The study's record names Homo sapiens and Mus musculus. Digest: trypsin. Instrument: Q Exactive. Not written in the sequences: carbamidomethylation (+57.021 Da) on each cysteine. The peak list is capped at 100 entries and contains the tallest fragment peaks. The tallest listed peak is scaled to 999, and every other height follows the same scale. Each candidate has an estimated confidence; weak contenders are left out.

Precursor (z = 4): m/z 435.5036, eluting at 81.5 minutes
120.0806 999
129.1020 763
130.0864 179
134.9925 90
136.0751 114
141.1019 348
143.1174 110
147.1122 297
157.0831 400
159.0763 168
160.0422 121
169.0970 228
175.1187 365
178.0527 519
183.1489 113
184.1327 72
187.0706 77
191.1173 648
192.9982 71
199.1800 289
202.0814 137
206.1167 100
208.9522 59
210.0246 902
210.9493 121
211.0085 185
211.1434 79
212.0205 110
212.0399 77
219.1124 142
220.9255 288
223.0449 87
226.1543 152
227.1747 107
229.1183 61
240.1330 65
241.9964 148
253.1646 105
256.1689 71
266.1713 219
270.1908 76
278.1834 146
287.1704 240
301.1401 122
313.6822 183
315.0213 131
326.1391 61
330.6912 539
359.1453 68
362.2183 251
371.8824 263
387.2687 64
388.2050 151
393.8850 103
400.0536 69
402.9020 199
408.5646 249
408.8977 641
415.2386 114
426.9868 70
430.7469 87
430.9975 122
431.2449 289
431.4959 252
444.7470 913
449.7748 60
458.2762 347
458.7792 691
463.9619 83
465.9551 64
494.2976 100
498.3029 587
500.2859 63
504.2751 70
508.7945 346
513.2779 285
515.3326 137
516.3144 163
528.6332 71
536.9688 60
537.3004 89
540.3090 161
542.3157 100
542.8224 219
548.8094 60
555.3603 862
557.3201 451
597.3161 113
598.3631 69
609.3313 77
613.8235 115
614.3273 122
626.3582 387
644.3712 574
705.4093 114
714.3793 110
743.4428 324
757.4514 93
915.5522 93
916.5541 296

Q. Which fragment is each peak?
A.
y1	175.12
b2-NH3	253.16
y4²⁺	266.17
b2	270.19
b5²⁺	313.68
y5²⁺	330.69
y9³⁺	371.88
y6²⁺	388.21
y3-NH3	415.24
precursor-H2O⁴⁺	431.00
precursor-NH3⁴⁺	431.24
precursor-NH3⁴⁺+i	431.50
y7²⁺	444.75
b4	498.30
y8-NH3²⁺	500.29
y8²⁺	508.79
internal-RLDQ	513.28
b9²⁺	540.31
y9-NH3²⁺	548.81
y9²⁺	557.32
a5	598.36
b5-NH3	609.33
b5	626.36
b6-H2O	705.41

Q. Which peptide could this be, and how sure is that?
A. LRLDQPKLDEVTRR
Estimated confidence: 99%
Also possible: none